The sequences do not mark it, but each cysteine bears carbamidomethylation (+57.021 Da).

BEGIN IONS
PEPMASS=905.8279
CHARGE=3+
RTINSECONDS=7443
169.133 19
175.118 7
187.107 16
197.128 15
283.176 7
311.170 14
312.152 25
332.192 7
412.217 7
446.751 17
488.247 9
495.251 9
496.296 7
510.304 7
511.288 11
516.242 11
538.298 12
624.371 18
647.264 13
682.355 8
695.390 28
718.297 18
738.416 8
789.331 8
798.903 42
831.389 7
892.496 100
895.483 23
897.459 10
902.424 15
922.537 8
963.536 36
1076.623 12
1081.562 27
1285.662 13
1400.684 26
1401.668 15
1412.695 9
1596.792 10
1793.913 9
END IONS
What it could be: {"GGLPGGVTVIAPAFTDDALAPLADALHR": "90%"}
Modified residues: none | Chemical formula: C122H195N33O37 | Monoisotopic mass: 2714.4392 Da | Intensity explained: 43% | Bonds covered: 9 of 27 | Measured neutral mass: 2714.462 Da | Order not shown by the fragments: G1-V7, T8-V9, I10-A11, P12-A18, P21-L22, A23-D24, A25-H27
Peaks accounted for: 175.118 -> y1; 311.170 -> int. PGGV; 412.217 -> int. PGGVT; 446.751 -> y8++; 496.296 -> y4; 510.304 -> a7; 511.288 -> int. PGGVTV; 538.298 -> b7; 647.264 -> int. PAFTDD; 682.355 -> y6; 738.416 -> b9; 892.496 -> y8; 897.459 -> y17++; 922.537 -> b11; 963.536 -> y9; 1076.623 -> y10; 1793.913 -> y17
Looks chimeric with: DVPVDGFWSISLYNAK, charge 2, m/z 905.95; its peaks: 312.152 -> b3; 332.192 -> y3; 495.251 -> y4; 895.483 -> y8; 1081.562 -> y9; 1285.662 -> y11; 1400.684 -> y12; 1596.792 -> y14

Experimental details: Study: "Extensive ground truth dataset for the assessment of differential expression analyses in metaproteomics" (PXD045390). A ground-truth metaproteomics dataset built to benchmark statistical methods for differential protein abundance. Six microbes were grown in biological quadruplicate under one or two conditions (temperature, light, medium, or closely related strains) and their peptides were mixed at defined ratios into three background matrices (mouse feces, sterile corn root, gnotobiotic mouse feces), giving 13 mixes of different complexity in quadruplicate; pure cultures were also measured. Protease: trypsin. How were the spectra acquired? On Orbitrap Exploris 480, using HCD.